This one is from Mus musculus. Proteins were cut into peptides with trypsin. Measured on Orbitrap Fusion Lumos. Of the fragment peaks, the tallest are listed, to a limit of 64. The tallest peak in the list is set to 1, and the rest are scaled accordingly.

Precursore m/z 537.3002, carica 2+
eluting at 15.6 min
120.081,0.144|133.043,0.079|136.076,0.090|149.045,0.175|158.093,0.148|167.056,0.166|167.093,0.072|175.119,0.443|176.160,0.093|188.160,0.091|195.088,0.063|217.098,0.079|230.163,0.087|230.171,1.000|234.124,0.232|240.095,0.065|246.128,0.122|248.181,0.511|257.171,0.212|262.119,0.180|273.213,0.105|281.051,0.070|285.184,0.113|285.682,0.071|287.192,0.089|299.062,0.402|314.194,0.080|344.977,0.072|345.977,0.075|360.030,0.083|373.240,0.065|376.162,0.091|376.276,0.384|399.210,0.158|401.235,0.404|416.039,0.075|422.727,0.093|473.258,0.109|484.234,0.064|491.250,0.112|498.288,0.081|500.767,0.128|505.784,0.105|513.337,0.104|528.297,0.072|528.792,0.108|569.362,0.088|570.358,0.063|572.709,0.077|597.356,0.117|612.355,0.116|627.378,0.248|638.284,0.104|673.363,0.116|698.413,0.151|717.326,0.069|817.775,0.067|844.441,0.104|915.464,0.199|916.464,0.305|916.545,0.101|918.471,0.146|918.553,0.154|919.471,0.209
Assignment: (+229.16)-GNPVNSTR
Probability: 0.95
PTMs: a TMT 6/10/11-plex tag on the N-terminus; Mass error: +2.8 ppm; Intensity explained: 27%; Taxon: Mus musculus; Neutral mass: 1072.586 Da
Peak annotations: 175.119: y1, 673.363: y6, 287.192: b1, 401.235: b2, 498.288: b3, 597.356: b4, 158.093: y1-NH3, 373.240: a2, 569.362: a4, 528.297: p-H2O²⁺, 230.171: intact tag